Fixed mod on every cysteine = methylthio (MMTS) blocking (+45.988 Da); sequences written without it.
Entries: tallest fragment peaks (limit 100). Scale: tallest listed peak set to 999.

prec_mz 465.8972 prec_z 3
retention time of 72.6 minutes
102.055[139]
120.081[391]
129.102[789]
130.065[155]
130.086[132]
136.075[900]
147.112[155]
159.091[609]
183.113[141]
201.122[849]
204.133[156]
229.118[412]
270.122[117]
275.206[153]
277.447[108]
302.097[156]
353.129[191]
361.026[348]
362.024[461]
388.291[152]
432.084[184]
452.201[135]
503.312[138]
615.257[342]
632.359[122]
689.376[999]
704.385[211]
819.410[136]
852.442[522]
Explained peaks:
y1 +K	147.112
y2 +K	275.206
y3 +L	388.291
y4 +D	503.312
y5 +E	632.359
y6 +G	689.376
y7 +Y	852.442
b2 +VE	229.118
y1-H2O	129.102
y1-NH3	130.086
a2	201.122
internal GED	302.097
Imm-E	102.055
Imm-Y	136.075
Imm-W	159.091
Rank 1: VEEWYGEDLKK (confident)
Mods: none
Chemical formula: C64H94N14O21
Calculated monoisotopic mass: 1394.6718 Da
Error: -1.4 ppm
Matched intensity: 67%
Backbone bonds with an ion: 8 of 10
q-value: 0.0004
Neutral mass: 1394.670 Da
Residues whose order the peaks leave open: V1-E2, E3-W4

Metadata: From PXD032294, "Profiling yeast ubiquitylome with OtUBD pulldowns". In terms of species, the sample is from Saccharomyces cerevisiae. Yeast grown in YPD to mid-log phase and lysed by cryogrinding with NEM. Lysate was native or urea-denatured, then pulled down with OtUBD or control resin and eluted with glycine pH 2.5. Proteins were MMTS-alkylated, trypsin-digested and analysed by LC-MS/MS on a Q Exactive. The sample: material: whole cell lysate, affinity pulldown eluate; medium: YPD; time: mid-exponential phase. Digested with trypsin. Spectra were acquired on Q Exactive.